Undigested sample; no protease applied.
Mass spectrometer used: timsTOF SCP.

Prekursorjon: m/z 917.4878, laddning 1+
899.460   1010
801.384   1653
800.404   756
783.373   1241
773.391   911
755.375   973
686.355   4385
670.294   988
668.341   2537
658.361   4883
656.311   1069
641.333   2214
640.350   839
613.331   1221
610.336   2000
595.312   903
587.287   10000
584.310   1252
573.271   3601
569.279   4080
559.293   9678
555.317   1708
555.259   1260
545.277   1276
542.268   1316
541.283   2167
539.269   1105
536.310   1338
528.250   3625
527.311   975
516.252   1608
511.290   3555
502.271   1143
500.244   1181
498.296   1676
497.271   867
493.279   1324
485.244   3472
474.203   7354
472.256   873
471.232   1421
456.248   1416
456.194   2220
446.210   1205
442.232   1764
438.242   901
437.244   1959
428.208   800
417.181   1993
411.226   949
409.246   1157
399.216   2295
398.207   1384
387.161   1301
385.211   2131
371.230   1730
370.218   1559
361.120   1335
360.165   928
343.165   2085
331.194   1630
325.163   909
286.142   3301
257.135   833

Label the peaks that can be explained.
417.18 b4; 474.20 b5 +G; 587.29 b6 +L; 686.36 b7 +V; 800.40 b8 +N; 456.19 b5-H2O; 569.28 b6-H2O; 668.34 b7-H2O; 783.37 b8-NH3; 446.21 a5; 559.29 a6; 658.36 a7; 899.46 precursor-H2O; 286.14 int(LDG); 360.17 int(MLD); 385.21 int(DGLV)

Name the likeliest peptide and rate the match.
GMLDGLVNV (secure, 99%)

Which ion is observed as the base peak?
The signal at m/z 587.287 is annotated b6: the first 6 residues (GMLDGL), charge 1+.

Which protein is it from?
DnaJ homolog subfamily C member 10 (DNAJC10, Q8IXB1), residues 281 to 289.